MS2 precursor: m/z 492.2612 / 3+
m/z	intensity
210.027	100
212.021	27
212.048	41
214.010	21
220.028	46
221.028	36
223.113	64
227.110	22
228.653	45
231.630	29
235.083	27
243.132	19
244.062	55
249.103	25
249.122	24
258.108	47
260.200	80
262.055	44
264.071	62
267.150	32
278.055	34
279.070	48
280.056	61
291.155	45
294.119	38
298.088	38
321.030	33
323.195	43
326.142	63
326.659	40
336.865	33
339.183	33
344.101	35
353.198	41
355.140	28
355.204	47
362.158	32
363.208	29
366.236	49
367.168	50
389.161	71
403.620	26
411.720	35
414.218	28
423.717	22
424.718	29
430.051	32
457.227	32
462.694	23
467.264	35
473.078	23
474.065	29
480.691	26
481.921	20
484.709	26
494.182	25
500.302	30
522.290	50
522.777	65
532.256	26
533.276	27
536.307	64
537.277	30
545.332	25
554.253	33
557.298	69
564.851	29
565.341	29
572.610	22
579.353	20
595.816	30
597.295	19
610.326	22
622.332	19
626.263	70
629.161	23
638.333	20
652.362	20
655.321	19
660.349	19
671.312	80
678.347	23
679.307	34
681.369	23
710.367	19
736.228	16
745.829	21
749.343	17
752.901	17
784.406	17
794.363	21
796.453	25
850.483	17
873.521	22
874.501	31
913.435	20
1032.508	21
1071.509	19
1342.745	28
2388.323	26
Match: NGLEQHFLFELK - 0.90
Mods: none | Explained intensity: 13% | Source protein: GTPase MTG2, mitochondrial (MTG2, P38860) | Species: Saccharomyces cerevisiae | Measured neutral mass: 1473.762 Da
Peaks accounted for: {"260.200": "y2", "267.150": "b3-H2O", "467.264": "y7^2", "522.290": "y8-H2O^2", "522.777": "y8-NH3^2", "536.307": "y4", "595.816": "y9^2", "652.362": "y10^2", "679.307": "b6", "796.453": "y6"}

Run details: The sample material stems from Saccharomyces cerevisiae. Sample conditions: material: mitochondria. Proteolysis: trypsin. Source instrument: impact II. The software merged each recognised isotope cluster into one peak at charge 1.